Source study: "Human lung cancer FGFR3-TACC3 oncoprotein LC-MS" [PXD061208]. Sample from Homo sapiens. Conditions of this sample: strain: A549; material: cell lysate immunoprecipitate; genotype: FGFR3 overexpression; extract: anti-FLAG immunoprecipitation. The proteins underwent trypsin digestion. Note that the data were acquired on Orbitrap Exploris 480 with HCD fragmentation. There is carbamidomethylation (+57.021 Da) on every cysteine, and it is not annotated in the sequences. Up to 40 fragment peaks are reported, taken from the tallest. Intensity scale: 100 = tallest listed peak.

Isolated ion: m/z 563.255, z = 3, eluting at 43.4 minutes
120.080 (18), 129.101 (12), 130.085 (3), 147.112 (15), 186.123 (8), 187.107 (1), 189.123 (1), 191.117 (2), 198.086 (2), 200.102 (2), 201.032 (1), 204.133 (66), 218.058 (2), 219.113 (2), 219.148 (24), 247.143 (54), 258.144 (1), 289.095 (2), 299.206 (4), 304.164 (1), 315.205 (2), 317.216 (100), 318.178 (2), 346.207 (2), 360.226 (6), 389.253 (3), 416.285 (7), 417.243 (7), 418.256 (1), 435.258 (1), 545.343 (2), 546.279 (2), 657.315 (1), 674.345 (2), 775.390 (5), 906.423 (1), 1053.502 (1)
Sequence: GCAFAQFMTQEAAQK
Probability: 99%
Other candidates: -
Mods: only the fixed ones; Monoisotopic mass: 1686.7494 Da; Intensity explained: 20%; Organism: Homo sapiens; Observed mass: 1686.743 Da
Peak assignments: 120.080 = F immonium, 129.101 = y1-H2O, 130.085 = y1-NH3, 147.112 = y1, 218.058 = b2, 258.144 = y2-NH3, 289.095 = b3, 346.207 = y3, 417.243 = y4, 546.279 = y5, 657.315 = y6-NH3, 674.345 = y6, 775.390 = y7, 906.423 = y8, 1053.502 = y9